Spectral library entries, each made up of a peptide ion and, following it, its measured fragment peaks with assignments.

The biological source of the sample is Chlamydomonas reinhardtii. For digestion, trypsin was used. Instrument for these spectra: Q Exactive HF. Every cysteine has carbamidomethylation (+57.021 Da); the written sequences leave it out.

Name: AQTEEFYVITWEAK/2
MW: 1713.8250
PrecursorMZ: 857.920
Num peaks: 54
102.0553 1 imm(E)
110.0714 2
112.6547 1
120.0812 4 imm(F)
130.0860 2 y1-NH3
136.0753 5 imm(Y)
147.1125 4 y1
155.0811 7
159.0914 3 imm(W)
166.0497 3
171.1104 2
175.1185 3
183.0762 12 b2-NH3
183.1487 2
197.1291 3 internal IT-H2O
201.1346 1
213.0861 4 internal TE-H2O
215.1387 5 internal IT
218.1501 8 y2
221.5349 2
228.1337 3
231.0973 7 internal TE
243.1325 4
253.1655 3
257.1971 2
277.1166 4 internal EF
283.1398 10 b3-H2O
301.1501 9 b3
311.1371 7 internal FY
329.1837 11 y3-H2O
337.1856 2
342.1276 12 internal TEE-H2O
347.1906 12 y3
360.1407 11 internal TEE
394.1729 5
399.1976 18
405.1986 4
406.1647 9
417.1782 10 internal TWE
487.2172 43
523.2123 13
533.2744 52 y4
538.3190 11
634.3209 100 y5
747.4001 82 y6
751.4075 18
807.4272 34
846.4695 85 y7
1009.5329 92 y8
1059.4937 37
1074.6156 43
1156.6147 73 y9
1516.7493 61
1713.9030 58
Confidence: 0.99